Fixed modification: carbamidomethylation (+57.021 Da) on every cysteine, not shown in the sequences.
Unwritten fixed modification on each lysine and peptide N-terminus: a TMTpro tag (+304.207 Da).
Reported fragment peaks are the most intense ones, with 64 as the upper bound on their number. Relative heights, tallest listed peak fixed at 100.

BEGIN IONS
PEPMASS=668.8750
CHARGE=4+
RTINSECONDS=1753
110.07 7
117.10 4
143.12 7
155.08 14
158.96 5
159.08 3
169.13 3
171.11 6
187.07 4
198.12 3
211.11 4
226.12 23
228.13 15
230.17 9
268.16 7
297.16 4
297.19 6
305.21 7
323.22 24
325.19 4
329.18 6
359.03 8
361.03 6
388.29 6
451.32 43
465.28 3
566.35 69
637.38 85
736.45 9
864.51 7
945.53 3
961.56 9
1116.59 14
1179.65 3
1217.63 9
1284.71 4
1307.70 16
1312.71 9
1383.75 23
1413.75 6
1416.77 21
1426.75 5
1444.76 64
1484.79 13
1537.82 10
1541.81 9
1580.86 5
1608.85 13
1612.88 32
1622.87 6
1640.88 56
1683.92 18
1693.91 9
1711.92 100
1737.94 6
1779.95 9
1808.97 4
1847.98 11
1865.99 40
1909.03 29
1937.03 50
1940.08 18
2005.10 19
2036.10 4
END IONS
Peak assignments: 110.07 [immonium H], 143.12 [internal-VA-CO], 155.08 [internal-PG], 159.08 [internal-AD-CO], 171.11 [internal-VA], 187.07 [internal-AD], 198.12 [internal-PQ-CO], 226.12 [internal-PQ], 228.13 [internal-GAV], 297.16 [internal-APGA], 305.21 [tag ion], 325.19 [internal-VAPG], 451.32 [y1], 566.35 [y2], 637.38 [y3], 736.45 [y4], 864.51 [y6], 945.53 [b6], 961.56 [y7], 1179.65 [b8], 1307.70 [b9], 1416.77 [a10], 1426.75 [b10-H2O], 1444.76 [b10], 1541.81 [b11], 1612.88 [y13-H2O], 1622.87 [b12-H2O], 1640.88 [b12], 1683.92 [a13], 1693.91 [b13-H2O], 1711.92 [b13], 1808.97 [b14], 1847.98 [b15-H2O], 1865.99 [b15], 1909.03 [a16], 1937.03 [b16], 2036.10 [b17]
Interpretation: VQTPQSPHQHPVAPGAVADK
Match confidence: 0.99
Modified residues: only the fixed ones; Error: +0.7 ppm; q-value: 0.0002; Precursor neutral mass: 2671.471 Da; Order not fixed by the main ion series: V1-S6, P7-H8

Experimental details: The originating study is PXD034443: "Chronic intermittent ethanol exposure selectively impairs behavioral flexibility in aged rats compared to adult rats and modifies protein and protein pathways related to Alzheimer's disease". The origin of the sample is Rattus norvegicus. Sample conditions: material: hippocampus; time: young adult (8 weeks old at start); tmt mix: ethanol gavage and water gavage rats; fraction: 24. The peptides result from digestion with trypsin. Measurements were performed with Q Exactive HF as the instrument.